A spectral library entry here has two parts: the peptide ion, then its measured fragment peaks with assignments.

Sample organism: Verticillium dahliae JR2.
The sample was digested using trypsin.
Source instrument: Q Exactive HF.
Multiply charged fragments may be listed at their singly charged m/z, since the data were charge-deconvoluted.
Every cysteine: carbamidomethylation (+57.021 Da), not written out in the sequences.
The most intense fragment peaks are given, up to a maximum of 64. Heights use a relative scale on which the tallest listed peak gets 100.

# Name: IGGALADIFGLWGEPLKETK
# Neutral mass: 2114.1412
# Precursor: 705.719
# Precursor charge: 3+
| m/z | intensidade | atribuição |
| ---: | ---: | ---: |
| 147.113 | 24 | y1+ |
| 159.092 | 21 | immonium W |
| 171.113 | 30 | b2+ |
| 186.088 | 17 | internal GGA |
| 200.103 | 9 |  |
| 201.124 | 10 |  |
| 211.144 | 9 | internal PL |
| 228.135 | 38 | b3+ |
| 231.097 | 10 | internal ET |
| 242.150 | 10 | internal GAL |
| 248.161 | 17 | y2+ |
| 254.151 | 9 |  |
| 257.124 | 10 |  |
| 271.176 | 38 | a4+ |
| 285.192 | 8 |  |
| 299.171 | 32 | b4+ |
| 300.154 | 25 | internal LAD |
| 310.176 | 14 |  |
| 318.182 | 5 | internal IFG |
| 325.188 | 8 |  |
| 339.241 | 23 | internal PLK |
| 342.213 | 9 |  |
| 359.195 | 10 | y3-H2O+ |
| 367.233 | 8 |  |
| 370.209 | 12 |  |
| 377.203 | 12 | y3+ |
| 384.260 | 9 |  |
| 467.227 | 10 |  |
| 485.235 | 14 |  |
| 505.296 | 16 | y4+ |
| 552.302 | 8 |  |
| 570.328 | 6 | a7+ |
| 598.322 | 19 | b7+ |
| 617.331 | 10 |  |
| 711.392 | 5 | b8+ |
| 715.301 | 7 |  |
| 715.436 | 91 | y6+ |
| 715.743 | 11 |  |
| 802.404 | 8 |  |
| 838.410 | 6 |  |
| 844.475 | 12 | y7+ |
| 857.388 | 5 |  |
| 858.399 | 15 |  |
| 901.499 | 84 | y8+ |
| 908.993 | 7 | y16++ |
| 919.884 | 10 |  |
| 994.450 | 8 |  |
| 1087.578 | 99 | y9+ |
| 1096.497 | 29 |  |
| 1099.516 | 14 |  |
| 1200.659 | 22 | y10+ |
| 1257.681 | 100 | y11+ |
| 1259.669 | 11 |  |
| 1404.755 | 61 | y12+ |
| 1406.735 | 10 |  |
| 1409.684 | 60 |  |
| 1517.810 | 10 |  |
| 1543.564 | 9 |  |
| 1632.850 | 26 | y14+ |
| 1656.647 | 19 |  |
| 1703.896 | 25 | y15+ |
| 1856.762 | 13 |  |
| 2002.072 | 46 | y19+ |
| 2115.951 | 29 |  |
Confidence: 99%

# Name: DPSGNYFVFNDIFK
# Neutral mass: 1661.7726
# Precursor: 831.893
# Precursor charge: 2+
| m/z | intensidade | atribuição |
| ---: | ---: | ---: |
| 116.841 | 5 |  |
| 120.081 | 35 | immonium F |
| 129.102 | 20 | y1-H2O+ |
| 130.086 | 11 | y1-NH3+ |
| 136.076 | 11 | immonium Y |
| 147.113 | 34 | y1+ |
| 149.795 | 5 |  |
| 163.274 | 4 |  |
| 167.081 | 9 |  |
| 185.092 | 86 | a2+ |
| 195.077 | 8 | b2-H2O+ |
| 213.087 | 43 | b2+ |
| 219.149 | 8 |  |
| 230.079 | 6 | internal ND |
| 240.097 | 8 |  |
| 241.096 | 5 |  |
| 259.104 | 9 | internal SGN |
| 264.100 | 8 |  |
| 265.080 | 9 |  |
| 276.171 | 5 | y2-H2O+ |
| 282.108 | 26 | b3-H2O+ |
| 294.181 | 66 | y2+ |
| 300.118 | 23 | b3+ |
| 311.134 | 8 |  |
| 331.569 | 5 |  |
| 339.129 | 24 | b4-H2O+ |
| 356.156 | 19 | internal PSGN |
| 357.139 | 7 | b4+ |
| 377.145 | 49 | internal FND |
| 407.266 | 23 | y3+ |
| 426.162 | 9 |  |
| 454.158 | 28 | b5-NH3+ |
| 471.182 | 33 | b5+ |
| 476.214 | 23 | internal VFND |
| 490.224 | 10 |  |
| 491.088 | 4 |  |
| 491.244 | 5 |  |
| 519.229 | 6 |  |
| 522.290 | 21 | y4+ |
| 524.215 | 10 |  |
| 543.292 | 7 |  |
| 589.220 | 7 |  |
| 606.254 | 9 | a6+ |
| 613.647 | 5 |  |
| 617.220 | 19 | b6-NH3+ |
| 623.280 | 23 |  |
| 634.249 | 30 | b6+ |
| 636.337 | 36 | y5+ |
| 651.282 | 5 |  |
| 764.293 | 7 | b7-NH3+ |
| 781.313 | 10 | b7+ |
| 783.402 | 93 | y6+ |
| 880.382 | 6 | b8+ |
| 882.469 | 72 | y7+ |
| 1029.541 | 100 | y8+ |
| 1192.599 | 52 | y9+ |
| 1306.636 | 7 | y10+ |
| 1328.833 | 9 |  |
| 1363.661 | 23 | y11+ |
| 1450.694 | 27 | y12+ |
Confidence: 99%

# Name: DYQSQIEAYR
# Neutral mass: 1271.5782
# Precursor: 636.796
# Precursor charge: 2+
| m/z | intensidade | atribuição |
| ---: | ---: | ---: |
| 88.040 | 3 | a1+ |
| 101.072 | 28 | immonium Q |
| 110.072 | 7 |  |
| 120.081 | 15 |  |
| 129.103 | 15 |  |
| 131.118 | 3 |  |
| 136.076 | 28 | immonium Y |
| 141.066 | 3 |  |
| 147.113 | 4 |  |
| 158.093 | 3 | y1-NH3+ |
| 159.077 | 3 |  |
| 159.092 | 4 |  |
| 169.097 | 3 |  |
| 173.128 | 4 |  |
| 175.119 | 26 | y1+ |
| 181.061 | 3 |  |
| 183.113 | 6 |  |
| 185.092 | 3 |  |
| 198.088 | 7 | internal QS-H2O |
| 199.108 | 9 |  |
| 200.139 | 13 |  |
| 213.087 | 3 |  |
| 216.098 | 11 | internal QS |
| 223.636 | 3 |  |
| 227.103 | 8 |  |
| 233.092 | 3 |  |
| 242.150 | 4 | internal QI |
| 244.093 | 7 |  |
| 251.103 | 97 | a2+ |
| 254.150 | 10 |  |
| 279.098 | 16 | b2+ |
| 296.125 | 8 |  |
| 305.180 | 3 |  |
| 309.119 | 7 |  |
| 327.130 | 7 |  |
| 338.182 | 9 | y2+ |
| 359.238 | 3 |  |
| 407.155 | 11 | b3+ |
| 409.219 | 23 | y3+ |
| 430.278 | 4 |  |
| 520.251 | 4 | y4-H2O+ |
| 533.295 | 4 |  |
| 538.261 | 39 | y4+ |
| 567.339 | 5 |  |
| 583.819 | 4 |  |
| 651.346 | 34 | y5+ |
| 687.865 | 8 |  |
| 696.361 | 9 |  |
| 762.387 | 7 |  |
| 777.477 | 31 |  |
| 779.403 | 18 | y6+ |
| 848.427 | 3 | y7-H2O+ |
| 866.440 | 100 | y7+ |
| 878.509 | 16 |  |
| 916.439 | 7 |  |
| 976.466 | 7 |  |
| 976.484 | 26 | y8-H2O+ |
| 977.462 | 14 | y8-NH3+ |
| 978.478 | 3 |  |
| 994.493 | 31 | y8+ |
| 1064.583 | 16 |  |
| 1165.619 | 3 |  |
| 1166.634 | 11 |  |
| 1392.729 | 14 |  |
Confidence: 99%

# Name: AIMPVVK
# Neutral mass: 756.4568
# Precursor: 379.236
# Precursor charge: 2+
| m/z | intensidade | atribuição |
| ---: | ---: | ---: |
| 56.050 | 4 |  |
| 70.066 | 25 | immonium P |
| 72.082 | 11 | immonium V |
| 84.045 | 1 |  |
| 84.081 | 4 | immonium K-NH3 |
| 86.097 | 75 | immonium L/I |
| 89.072 | 1 |  |
| 102.055 | 1 |  |
| 104.053 | 19 | immonium M |
| 110.072 | 5 |  |
| 120.081 | 7 |  |
| 129.102 | 10 | y1-H2O+ |
| 130.087 | 3 | y1-NH3+ |
| 136.076 | 5 |  |
| 143.118 | 6 |  |
| 147.113 | 9 | y1+ |
| 155.081 | 1 |  |
| 157.134 | 100 | a2+ |
| 158.093 | 1 |  |
| 169.134 | 12 | internal PV-CO |
| 175.119 | 13 |  |
| 181.098 | 1 |  |
| 183.150 | 1 |  |
| 185.129 | 26 | b2+ |
| 186.087 | 1 |  |
| 197.129 | 20 | internal PV |
| 198.130 | 1 |  |
| 201.105 | 4 | internal MP-CO |
| 201.124 | 9 |  |
| 217.136 | 7 |  |
| 221.655 | 5 | y4++ |
| 228.171 | 4 | y2-H2O+ |
| 229.100 | 5 | internal MP |
| 235.119 | 6 |  |
| 245.129 | 2 |  |
| 246.182 | 29 | y2+ |
| 287.175 | 1 | y5++ |
| 288.206 | 2 |  |
| 296.198 | 12 | internal PVV |
| 299.687 | 2 |  |
| 306.167 | 2 |  |
| 310.158 | 4 |  |
| 328.169 | 31 | internal MPV |
| 331.210 | 7 |  |
| 345.248 | 5 | y3+ |
| 364.176 | 7 |  |
| 382.187 | 3 |  |
| 385.221 | 1 |  |
| 399.243 | 6 |  |
| 427.237 | 9 | internal MPVV |
| 442.233 | 1 |  |
| 442.302 | 42 | y4+ |
| 444.292 | 2 |  |
| 474.267 | 1 |  |
| 501.315 | 7 |  |
| 504.284 | 1 |  |
| 519.248 | 1 |  |
| 536.262 | 2 |  |
| 555.331 | 2 |  |
| 573.344 | 32 | y5+ |
| 586.366 | 1 |  |
Confidence: 95%

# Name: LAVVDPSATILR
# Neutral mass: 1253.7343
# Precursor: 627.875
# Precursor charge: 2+
| m/z | intensidade | atribuição |
| ---: | ---: | ---: |
| 110.072 | 1 |  |
| 120.081 | 7 |  |
| 129.103 | 7 |  |
| 130.087 | 1 |  |
| 136.076 | 7 |  |
| 143.118 | 3 | internal AV-CO |
| 145.097 | 2 |  |
| 147.113 | 4 |  |
| 157.134 | 10 | a2+ |
| 171.113 | 5 | internal AV |
| 171.149 | 7 | internal VV-CO |
| 175.119 | 4 | y1+ |
| 185.129 | 34 | b2+ |
| 186.091 | 1 |  |
| 199.145 | 4 | internal VV |
| 201.123 | 2 |  |
| 210.026 | 3 |  |
| 231.113 | 4 |  |
| 239.176 | 6 |  |
| 249.123 | 8 |  |
| 259.107 | 1 |  |
| 277.119 | 3 |  |
| 284.197 | 19 | b3+ |
| 300.155 | 1 |  |
| 301.152 | 1 |  |
| 310.176 | 4 |  |
| 314.170 | 5 | internal VVD |
| 383.210 | 1 |  |
| 399.222 | 3 |  |
| 436.744 | 1 | y8++ |
| 441.216 | 3 |  |
| 442.304 | 2 |  |
| 502.338 | 1 | y4+ |
| 632.312 | 2 |  |
| 660.407 | 4 | y6+ |
| 703.344 | 2 |  |
| 739.448 | 2 | y7-H2O+ |
| 754.875 | 1 |  |
| 757.458 | 100 | y7+ |
| 855.400 | 4 |  |
| 872.484 | 30 | y8+ |
| 971.554 | 23 | y9+ |
| 992.443 | 3 |  |
| 1070.624 | 7 | y10+ |
| 1093.490 | 2 |  |
| 1141.664 | 1 | y11+ |
| 1334.635 | 3 |  |
| 1506.716 | 4 |  |
Confidence: 99%